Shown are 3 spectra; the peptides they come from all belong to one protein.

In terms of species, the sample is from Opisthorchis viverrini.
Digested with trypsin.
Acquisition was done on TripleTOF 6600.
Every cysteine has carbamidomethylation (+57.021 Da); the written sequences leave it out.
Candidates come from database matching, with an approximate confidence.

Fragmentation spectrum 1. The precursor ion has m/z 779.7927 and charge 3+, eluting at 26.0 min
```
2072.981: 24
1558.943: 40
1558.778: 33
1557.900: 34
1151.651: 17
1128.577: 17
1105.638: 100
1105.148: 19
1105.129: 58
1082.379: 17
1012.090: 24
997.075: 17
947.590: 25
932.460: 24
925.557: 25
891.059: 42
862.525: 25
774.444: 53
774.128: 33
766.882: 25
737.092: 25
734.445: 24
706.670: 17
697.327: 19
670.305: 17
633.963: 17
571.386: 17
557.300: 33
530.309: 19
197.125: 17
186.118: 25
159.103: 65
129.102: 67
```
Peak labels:
b5+ 557.300
y5+ 571.386
y6+ 734.445
precursor-NH3+++ 774.128
y7+ 862.525
y15++ 891.059
b8+ 925.557
y16++ 947.590
b17++ 997.075
y17++ 1012.090
y19++ 1105.148
b10+ 1151.651
Interpretation: KGEEIVLRPEKPVQYIIIGR (confidence 0.99)

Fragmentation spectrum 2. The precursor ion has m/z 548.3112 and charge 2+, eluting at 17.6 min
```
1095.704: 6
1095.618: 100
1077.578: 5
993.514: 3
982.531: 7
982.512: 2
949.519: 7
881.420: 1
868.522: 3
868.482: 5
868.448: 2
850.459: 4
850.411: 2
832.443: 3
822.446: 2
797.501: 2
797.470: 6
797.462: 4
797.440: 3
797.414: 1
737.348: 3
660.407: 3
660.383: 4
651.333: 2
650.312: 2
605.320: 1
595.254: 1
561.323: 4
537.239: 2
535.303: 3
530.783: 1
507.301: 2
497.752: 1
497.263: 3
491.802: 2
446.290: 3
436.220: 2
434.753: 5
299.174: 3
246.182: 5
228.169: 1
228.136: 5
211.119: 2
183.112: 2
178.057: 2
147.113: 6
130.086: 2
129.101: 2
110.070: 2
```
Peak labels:
immonium H 110.070
y1-H2O+ 129.101
y1-NH3+ 130.086
y1+ 147.113
b2+ 228.136
y2-H2O+ 228.169
y2+ 246.182
b3+ 299.174
y8++ 434.753
y4+ 446.290
b5+ 535.303
y5+ 561.323
y6+ 660.383
b7+ 737.348
y7+ 797.462
b8-H2O+ 832.443
y8+ 868.482
b9+ 949.519
y9+ 982.531
precursor+ 1095.618
Interpretation: INAHVDSIVK (confidence 0.99)

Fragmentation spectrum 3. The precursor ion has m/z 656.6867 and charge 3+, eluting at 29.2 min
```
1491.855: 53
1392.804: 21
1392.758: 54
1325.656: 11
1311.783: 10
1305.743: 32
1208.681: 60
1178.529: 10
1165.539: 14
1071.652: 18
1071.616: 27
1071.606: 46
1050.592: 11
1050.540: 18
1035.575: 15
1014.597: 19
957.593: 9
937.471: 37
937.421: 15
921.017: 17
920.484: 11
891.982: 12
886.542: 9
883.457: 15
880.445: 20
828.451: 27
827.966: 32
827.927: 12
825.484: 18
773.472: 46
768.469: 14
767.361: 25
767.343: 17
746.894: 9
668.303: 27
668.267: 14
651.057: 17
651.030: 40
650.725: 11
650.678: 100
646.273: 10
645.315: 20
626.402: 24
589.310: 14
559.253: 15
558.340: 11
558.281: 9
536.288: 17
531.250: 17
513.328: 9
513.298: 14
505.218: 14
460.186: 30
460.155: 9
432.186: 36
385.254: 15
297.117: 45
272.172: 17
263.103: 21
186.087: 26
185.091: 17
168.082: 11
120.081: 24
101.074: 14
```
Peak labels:
immonium F 120.081
SP internal 185.091
b2+ 186.087
y2+ 272.172
b3-NH3+ 297.117
y3+ 385.254
b4-NH3+ 460.186
b5-NH3+ 559.253
y5+ 626.402
b6-NH3+ 646.273
precursor-H2O+++ 650.678
y6+ 773.472
y15++ 827.966
y16-NH3++ 883.457
y7+ 886.542
y16++ 891.982
y17++ 920.484
b9-NH3+ 937.421
y8+ 957.593
y9+ 1014.597
y10+ 1071.616
y11+ 1208.681
y12+ 1305.743
y13+ 1392.758
y14+ 1491.855
Interpretation: QGQYVSPHGGALFLQLPR (confidence 0.99)

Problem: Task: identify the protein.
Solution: Peptidase M60 domain-containing protein (X801_06948, A0A1S8WRW9).

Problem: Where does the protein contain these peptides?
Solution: KGEEIVLRPEKPVQYIIIGR (102-121), INAHVDSIVK (492-501), QGQYVSPHGGALFLQLPR (520-537).

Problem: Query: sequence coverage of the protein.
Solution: 6% coverage, from 48 of 866 residues.